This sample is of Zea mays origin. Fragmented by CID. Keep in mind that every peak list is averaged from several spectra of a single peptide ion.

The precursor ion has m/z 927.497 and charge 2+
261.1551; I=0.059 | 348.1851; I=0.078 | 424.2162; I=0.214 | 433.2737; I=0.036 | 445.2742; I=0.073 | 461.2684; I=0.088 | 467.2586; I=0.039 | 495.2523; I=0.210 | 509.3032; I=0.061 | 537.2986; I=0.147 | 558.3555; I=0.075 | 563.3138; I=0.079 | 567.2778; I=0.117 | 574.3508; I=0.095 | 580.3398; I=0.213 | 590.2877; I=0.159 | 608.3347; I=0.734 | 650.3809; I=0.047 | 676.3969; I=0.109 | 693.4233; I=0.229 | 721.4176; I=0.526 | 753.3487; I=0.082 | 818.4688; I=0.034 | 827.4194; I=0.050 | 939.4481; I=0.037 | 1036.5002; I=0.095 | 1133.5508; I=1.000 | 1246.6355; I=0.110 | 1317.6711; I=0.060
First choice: LFYLALPPSVYPSVC[Carbamidomethyl]K, high, 99%
Chemical formula: C90H136N18O22S
Share of listed intensity explained: 88%
Residues whose order the peaks leave open: L1-F2, S9-V10, P12-K16
Assigned peaks: y(5) 590.29; y(6) 753.35; y(8) 939.45; y(9) 1036.50; y(10) 1133.55; y(10) 2+ 567.28; y(11) 1246.64; y(12) 1317.67; b(2) 261.16; b(3) 424.22; b(4) 537.30; b(5) 608.33; b(6) 721.42; b(7) 818.47; a(4) 509.30; a(5) 580.34; a(6) 693.42; int(YLA) 348.19; int(YLAL) 461.27; int(FYLA) 495.25